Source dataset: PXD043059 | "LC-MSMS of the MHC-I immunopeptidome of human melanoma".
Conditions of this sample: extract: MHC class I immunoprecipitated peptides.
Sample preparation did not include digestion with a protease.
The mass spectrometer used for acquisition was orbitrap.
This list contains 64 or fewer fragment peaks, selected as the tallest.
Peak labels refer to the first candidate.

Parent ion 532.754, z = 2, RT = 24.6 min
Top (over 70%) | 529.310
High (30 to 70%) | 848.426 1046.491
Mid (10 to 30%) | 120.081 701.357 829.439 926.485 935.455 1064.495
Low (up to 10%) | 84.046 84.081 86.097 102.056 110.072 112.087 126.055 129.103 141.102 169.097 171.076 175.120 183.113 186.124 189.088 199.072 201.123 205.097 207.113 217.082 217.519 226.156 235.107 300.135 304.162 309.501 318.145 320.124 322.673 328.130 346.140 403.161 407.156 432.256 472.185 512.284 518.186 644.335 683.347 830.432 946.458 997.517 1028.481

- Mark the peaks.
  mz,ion
529.310,y4
848.426,y7
120.081,imm. F
701.357,y6
1064.495,precursor
935.455,y8
320.124,internal FGD
175.120,y1
199.072,b2-H2O
644.335,y5
346.140,b3-H2O
189.088,a2
217.082,b2
207.113,internal SF-CO
102.056,a1
403.161,b4-H2O
512.284,y4-NH3
304.162,y2
432.256,y3
683.347,y6-H2O
226.156,internal PK
518.186,b5-H2O
84.046,imm. E-H2O
235.107,internal SF
205.097,internal FG
84.081,imm. K-NH3
407.156,internal SFGD
112.087,imm. R-NH3
322.673,y5++

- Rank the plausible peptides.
  ESFGDPKER
ID confidence: 99%

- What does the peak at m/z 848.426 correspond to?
  That's y7 at m/z 848.426, in other words the last 7 residues (FGDPKER), charge 1+.

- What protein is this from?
  Alpha-1,3-mannosyl-glycoprotein 4-beta-N-acetylglucosaminyltransferase B (MGAT4B, Q9UQ53), residues 230 to 238.

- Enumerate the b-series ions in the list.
  b2.